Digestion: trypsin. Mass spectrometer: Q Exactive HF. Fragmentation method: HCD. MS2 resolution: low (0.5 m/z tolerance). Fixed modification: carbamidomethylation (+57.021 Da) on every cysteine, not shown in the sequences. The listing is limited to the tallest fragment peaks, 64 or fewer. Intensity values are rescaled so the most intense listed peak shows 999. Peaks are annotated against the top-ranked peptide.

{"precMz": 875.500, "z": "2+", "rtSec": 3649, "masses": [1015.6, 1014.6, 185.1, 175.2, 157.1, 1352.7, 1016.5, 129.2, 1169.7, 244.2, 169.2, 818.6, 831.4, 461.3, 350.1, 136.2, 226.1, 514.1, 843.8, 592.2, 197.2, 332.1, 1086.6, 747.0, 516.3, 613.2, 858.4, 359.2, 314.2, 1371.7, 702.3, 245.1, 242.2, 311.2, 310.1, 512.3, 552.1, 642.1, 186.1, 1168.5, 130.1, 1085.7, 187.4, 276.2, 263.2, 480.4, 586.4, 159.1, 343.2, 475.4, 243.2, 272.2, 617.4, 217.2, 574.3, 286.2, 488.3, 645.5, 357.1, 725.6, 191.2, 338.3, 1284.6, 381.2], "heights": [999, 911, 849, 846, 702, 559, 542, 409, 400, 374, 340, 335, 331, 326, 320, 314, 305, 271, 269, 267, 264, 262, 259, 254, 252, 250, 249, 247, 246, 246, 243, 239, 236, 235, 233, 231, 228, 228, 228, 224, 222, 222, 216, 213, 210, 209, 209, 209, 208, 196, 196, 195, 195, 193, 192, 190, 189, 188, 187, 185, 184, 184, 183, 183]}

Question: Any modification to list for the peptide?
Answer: No reportable modification.

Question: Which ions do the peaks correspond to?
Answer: 157.1 a2, 175.2 y1, 185.1 b2, 242.2 b3, 359.2 y3, 381.2 b4-NH3, 475.4 b10^2, 488.3 y4, 617.4 y5, 1014.6 y10, 1352.7 y13

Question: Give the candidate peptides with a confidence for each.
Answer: LAGRPQLAAALAEEALR
Conf.: 99%

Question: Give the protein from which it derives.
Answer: tRNA (guanosine(18)-2'-O)-methyltransferase TARBP1 (TARBP1, Q13395), residues 110 to 126.

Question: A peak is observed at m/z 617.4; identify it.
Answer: The m/z 617.4 peak is y5, meaning the last 5 residues (EEALR), charge 1+.